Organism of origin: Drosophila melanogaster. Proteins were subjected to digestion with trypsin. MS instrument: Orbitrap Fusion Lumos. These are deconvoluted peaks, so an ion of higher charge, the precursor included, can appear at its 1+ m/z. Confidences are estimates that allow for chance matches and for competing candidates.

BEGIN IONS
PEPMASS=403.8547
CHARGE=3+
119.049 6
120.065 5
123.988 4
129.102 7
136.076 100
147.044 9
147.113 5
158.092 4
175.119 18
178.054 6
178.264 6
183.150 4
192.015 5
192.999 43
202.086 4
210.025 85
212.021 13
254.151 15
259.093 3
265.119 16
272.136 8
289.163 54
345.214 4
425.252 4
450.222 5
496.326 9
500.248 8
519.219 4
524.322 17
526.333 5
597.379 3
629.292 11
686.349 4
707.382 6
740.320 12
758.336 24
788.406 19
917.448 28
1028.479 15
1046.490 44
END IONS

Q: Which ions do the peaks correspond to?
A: 175.119 y1 +R, 289.163 y2 +N, 519.219 y4 +DD, 788.406 y6 +LR, 917.448 y7 +E, 1046.490 y8 +E, 158.092 y1-NH3, 272.136 y2-NH3, 450.222 y7-H2O++, 1028.479 y8-H2O, 265.119 a2, 259.093 int EE, 500.248 int LRDD, 136.076 imm Y

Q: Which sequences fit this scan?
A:
1. YEELRDDNR (almost certain)